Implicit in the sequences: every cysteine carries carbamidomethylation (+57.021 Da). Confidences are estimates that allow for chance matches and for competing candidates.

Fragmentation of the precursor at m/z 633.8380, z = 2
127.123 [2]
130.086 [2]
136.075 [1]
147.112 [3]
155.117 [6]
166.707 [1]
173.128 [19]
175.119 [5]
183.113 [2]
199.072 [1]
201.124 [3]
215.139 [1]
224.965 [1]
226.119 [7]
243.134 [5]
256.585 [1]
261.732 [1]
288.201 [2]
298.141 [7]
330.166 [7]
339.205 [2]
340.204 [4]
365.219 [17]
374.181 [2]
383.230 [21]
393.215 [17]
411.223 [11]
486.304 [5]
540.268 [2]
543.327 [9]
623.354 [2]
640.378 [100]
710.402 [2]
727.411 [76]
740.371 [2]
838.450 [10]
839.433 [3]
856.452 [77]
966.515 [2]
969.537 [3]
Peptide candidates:
1. [-17.0265]-QVSIESPGPTLR, 99%
Modifications: cyclisation to pyroglutamate on the N-terminus | Chemical formula: C55H91N15O19 | Precursor error: -0.1 ppm | Intensity explained: 87% | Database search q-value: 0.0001 | Measured neutral mass: 1265.661 Da | Residues whose order the peaks leave open: Q1-S3, P9-T10
Assignments:
ion	m/z
int(SI-CO)	173.13
y1	175.12
a2	183.11
int(SI)	201.12
int(TL)	215.14
int(IE)	243.13
y2	288.20
b3	298.14
int(SIE)	330.17
a4	383.23
b4-H2O	393.22
b4	411.22
y4	486.30
b5	540.27
y5	543.33
y6-NH3	623.35
y6	640.38
y7	727.41
y8-H2O	838.45
y8-NH3	839.43
y8	856.45
y9	969.54

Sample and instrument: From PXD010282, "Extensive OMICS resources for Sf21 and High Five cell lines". Species listed for the study: Spodoptera frugiperda and Trichoplusia ni. Conditions of this sample: strain: High Five; material: cells; extract: tryptic peptides, high pH reversed-phase prefractionated; method: MaxQuant Andromeda peak list, HCD FTMS. Enzyme: trypsin. Multiply charged fragments may be listed at their singly charged m/z, since the data were charge-deconvoluted.